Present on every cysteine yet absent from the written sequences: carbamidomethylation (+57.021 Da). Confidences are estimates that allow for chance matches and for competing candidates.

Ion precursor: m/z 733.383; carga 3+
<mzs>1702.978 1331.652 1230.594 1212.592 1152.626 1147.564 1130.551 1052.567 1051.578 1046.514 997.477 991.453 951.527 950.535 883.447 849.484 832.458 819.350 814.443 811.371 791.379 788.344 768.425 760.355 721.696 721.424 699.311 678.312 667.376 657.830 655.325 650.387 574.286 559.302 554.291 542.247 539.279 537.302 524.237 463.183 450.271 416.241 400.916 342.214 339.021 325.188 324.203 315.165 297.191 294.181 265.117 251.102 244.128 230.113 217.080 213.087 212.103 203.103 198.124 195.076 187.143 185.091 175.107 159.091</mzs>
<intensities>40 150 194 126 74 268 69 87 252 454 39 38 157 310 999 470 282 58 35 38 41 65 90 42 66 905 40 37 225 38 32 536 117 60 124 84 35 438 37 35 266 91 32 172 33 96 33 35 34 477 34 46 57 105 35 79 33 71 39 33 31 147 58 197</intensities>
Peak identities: y2 at 294.18 | y4 at 450.27 | y5 at 537.30 | y6 at 650.39 | y7 at 721.42 | y8 at 849.48 | y9 at 950.54 | y10 at 1051.58 | y11 at 1152.63 | b3 at 342.21 | b5 at 554.29 | b6 at 667.38 | b7 at 768.43 | b8 at 883.45 | b9 at 1046.51 | b10 at 1147.56 | b10²⁺ at 574.29 | y8-NH3 at 832.46 | y8-H2O²⁺ at 416.24 | b3-H2O at 324.20 | b3-NH3 at 325.19 | b11-H2O at 1230.59 | b12-H2O at 1331.65 | internal-TT-CO at 175.11 | internal-PD-CO at 185.09 | internal-TT at 203.10 | internal-NP at 212.10 | internal-PD at 213.09 | internal-TD at 217.08 | internal-TQ at 230.11 | internal-SGV at 244.13 | internal-YT at 265.12 | internal-PDLTD at 542.25
Best match: KVNPDLTDYTTTQALSGVFK
Estimated confidence: near certain
Modifications: none
Molecular formula: C98H156N24O33
Theoretical neutral mass: 2197.1267 Da
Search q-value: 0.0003
Measured neutral mass: 2197.127 Da
Order not fixed by the main ion series: K1-N3, P4-D5, G17-V18, F19-K20

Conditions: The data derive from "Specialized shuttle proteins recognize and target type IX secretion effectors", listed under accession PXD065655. Sampled organism(s): Flavobacterium johnsoniae. The sample: strain: CJ1827 (streptomycin-resistant derivative of ATCC 17061); material: cell lysate; medium: Casitone Yeast Extract (CYE); extract: anti-GFP co-immunoprecipitation after DSSO cross-linking. The protease used was trypsin. Spectra were acquired on Q Exactive Plus. Multiply charged fragments may be listed at their singly charged m/z, since the data were charge-deconvoluted.